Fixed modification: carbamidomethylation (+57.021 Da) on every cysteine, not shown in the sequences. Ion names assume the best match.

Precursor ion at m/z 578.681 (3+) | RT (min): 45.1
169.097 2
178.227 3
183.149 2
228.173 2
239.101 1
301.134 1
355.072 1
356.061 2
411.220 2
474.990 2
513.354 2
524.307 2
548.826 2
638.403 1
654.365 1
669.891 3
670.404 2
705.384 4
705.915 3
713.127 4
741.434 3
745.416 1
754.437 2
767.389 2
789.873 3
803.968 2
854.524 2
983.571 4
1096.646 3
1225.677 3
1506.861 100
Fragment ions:
169.097	internal PA
228.173	b2
513.354	y4
524.307	internal PALEL
548.826	y9 2+
669.891	y11 2+
741.434	y6
745.416	y13-NH3 2+
854.524	y7
983.571	y8
1096.646	y9
1225.677	y10
1506.861	y13
Peptide: KVPALELELNNPIKR (99%)
Formula: C78H136N22O22
Calculated monoisotopic mass: 1733.0200 Da
Matched intensity: 78%
Cleavages seen: 8 of 14
Observed mass: 1733.021 Da
Order taken from the database: K1-V2, P3-A4, P12-R15

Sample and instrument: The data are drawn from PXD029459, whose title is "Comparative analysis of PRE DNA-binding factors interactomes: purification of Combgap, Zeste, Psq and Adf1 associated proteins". The sample material stems from Drosophila melanogaster. Sample details: strain: S2 cells; material: nuclear extract; extract: immunoprecipitation eluate. The protease here was trypsin. The experiment used Orbitrap Fusion Lumos as its mass spectrometer.